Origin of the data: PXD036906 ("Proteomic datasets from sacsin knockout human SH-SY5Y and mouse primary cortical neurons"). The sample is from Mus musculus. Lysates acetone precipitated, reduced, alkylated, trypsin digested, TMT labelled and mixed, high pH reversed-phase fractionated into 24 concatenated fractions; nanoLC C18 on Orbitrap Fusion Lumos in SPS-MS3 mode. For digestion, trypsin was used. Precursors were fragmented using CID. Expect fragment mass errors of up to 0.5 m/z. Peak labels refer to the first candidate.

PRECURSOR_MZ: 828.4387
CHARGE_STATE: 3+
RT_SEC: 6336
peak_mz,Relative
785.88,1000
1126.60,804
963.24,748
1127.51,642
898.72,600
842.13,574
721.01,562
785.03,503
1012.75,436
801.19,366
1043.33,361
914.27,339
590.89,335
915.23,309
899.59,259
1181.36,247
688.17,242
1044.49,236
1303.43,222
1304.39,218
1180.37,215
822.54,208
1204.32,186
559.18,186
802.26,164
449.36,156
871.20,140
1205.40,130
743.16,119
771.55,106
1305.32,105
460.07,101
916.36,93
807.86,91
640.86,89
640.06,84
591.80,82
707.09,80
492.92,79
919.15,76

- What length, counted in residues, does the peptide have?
  Length: 20 residues.

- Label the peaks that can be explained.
  460.07: y4
559.18: y5
688.17: y6
801.19: y7
914.27: y8
1043.33: y9
1180.37: y10
590.89: y10++
640.06: y11++
871.20: y15++
743.16: b5
1204.32: b9
1303.43: b10
721.01: b11++
842.13: b13++
898.72: b14++
963.24: b15++
1012.75: b16++
1126.60: b18++
785.03: b12++ or y13++
822.54: prec-H2O+++
802.26: y7 iso1
1044.49: y9 iso1
1205.40: b9 iso1
1304.39: b10 iso1

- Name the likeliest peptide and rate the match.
  (+229.16)-LGTLETAC(+57.02)EVHEILEVLDGR
Assignment confidence: almost certain